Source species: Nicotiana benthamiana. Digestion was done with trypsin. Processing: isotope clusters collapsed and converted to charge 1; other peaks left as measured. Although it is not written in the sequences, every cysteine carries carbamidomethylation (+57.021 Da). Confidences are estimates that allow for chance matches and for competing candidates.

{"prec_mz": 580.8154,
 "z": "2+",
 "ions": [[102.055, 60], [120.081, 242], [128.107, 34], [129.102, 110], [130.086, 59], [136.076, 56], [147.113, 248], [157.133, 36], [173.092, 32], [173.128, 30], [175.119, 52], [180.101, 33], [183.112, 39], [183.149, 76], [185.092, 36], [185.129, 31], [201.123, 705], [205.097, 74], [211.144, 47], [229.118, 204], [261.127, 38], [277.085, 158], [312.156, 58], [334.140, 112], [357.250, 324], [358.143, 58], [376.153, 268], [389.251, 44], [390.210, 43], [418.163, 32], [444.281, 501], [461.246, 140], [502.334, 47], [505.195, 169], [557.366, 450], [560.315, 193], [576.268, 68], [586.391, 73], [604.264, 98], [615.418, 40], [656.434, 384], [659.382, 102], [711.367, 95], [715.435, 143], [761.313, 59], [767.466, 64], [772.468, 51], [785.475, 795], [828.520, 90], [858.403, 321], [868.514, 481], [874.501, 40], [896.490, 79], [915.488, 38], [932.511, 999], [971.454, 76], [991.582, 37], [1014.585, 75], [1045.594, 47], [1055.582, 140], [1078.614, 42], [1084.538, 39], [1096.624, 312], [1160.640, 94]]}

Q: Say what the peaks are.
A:
* 147.113 = y1
* 357.250 = y3
* 444.281 = y4
* 557.366 = y5
* 656.434 = y6
* 785.475 = y7
* 932.511 = y8
* 1045.594 = y9
* 229.118 = b2
* 376.153 = b3
* 505.195 = b4
* 604.264 = b5
* 129.102 = y1-H2O
* 130.086 = y1-NH3
* 767.466 = y7-H2O
* 868.514 = y8-CH4SO
* 915.488 = y8-NH3
* 312.156 = b3-CH4SO
* 358.143 = b3-H2O
* 201.123 = a2
* 576.268 = a5
* 183.149 = int(PI-CO)
* 185.092 = int(SP)
* 211.144 = int(PI)
* 261.127 = int(LM[Oxidation])
* 277.085 = int(M[Oxidation]E)
* 102.055 = E immonium

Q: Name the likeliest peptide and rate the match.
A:
1. DLM[Oxidation]EVLSPIK, confident

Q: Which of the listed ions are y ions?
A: y1, y3, y4, y5, y6, y7, y8 and y9.

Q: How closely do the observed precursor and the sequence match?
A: Since the calculated m/z is 580.8152, the error works out to +0.3 ppm.